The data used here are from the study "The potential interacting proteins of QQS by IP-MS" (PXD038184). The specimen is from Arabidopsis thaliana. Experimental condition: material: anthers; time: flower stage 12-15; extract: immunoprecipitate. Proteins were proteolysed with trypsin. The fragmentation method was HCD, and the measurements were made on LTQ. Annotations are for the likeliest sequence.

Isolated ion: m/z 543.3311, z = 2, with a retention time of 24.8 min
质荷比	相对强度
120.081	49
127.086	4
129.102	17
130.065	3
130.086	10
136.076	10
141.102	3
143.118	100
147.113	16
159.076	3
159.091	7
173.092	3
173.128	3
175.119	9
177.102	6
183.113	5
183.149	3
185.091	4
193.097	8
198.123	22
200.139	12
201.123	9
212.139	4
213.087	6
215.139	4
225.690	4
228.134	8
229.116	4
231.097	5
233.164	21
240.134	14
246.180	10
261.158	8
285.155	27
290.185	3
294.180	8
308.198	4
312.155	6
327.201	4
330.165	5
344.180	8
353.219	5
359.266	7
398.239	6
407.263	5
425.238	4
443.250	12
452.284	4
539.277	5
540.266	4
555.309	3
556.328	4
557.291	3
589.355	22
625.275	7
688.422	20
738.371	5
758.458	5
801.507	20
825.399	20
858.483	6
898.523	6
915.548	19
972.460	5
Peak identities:
| m/z | ion |
|---|---|
| 143.12 | a1 |
| 285.16 | b2 |
| 589.36 | y5 |
| 801.51 | y7 |
| 688.42 | y6 |
| 915.55 | y8 |
| 129.10 | y1-H2O |
| 147.11 | y1 |
| 200.14 | internal-NI-CO |
| 443.25 | internal-IVTE |
| 130.09 | y1-NH3 |
| 246.18 | y2 |
| 201.12 | internal-VT |
| 228.13 | internal-NI |
| 344.18 | internal-TEI |
| 359.27 | y3 |
| 398.24 | b3 |
| 898.52 | y8-NH3 |
| 213.09 | internal-TE-H2O |
| 312.16 | internal-VTE-H2O |
| 231.10 | internal-TE |
| 183.11 | internal-VT-H2O |
| 330.17 | internal-VTE |
| 327.20 | internal-NIV |
| 173.13 | internal-VT-CO |
Sequences that fit: {"[+57.0215]-INIVTEIVK": 0.85, "something unlisted": 0.15}
Mods: carbamidomethylation on the N-terminus
Elemental formula: C49H88N12O15
Monoisotopic mass: 1084.6492 Da
Explained intensity: 55%
Bond coverage: 7 of 8
Protein: ATP synthase subunit delta, chloroplastic (ATPD, Q9SSS9)
Organism: Arabidopsis thaliana
Observed mass: 1084.648 Da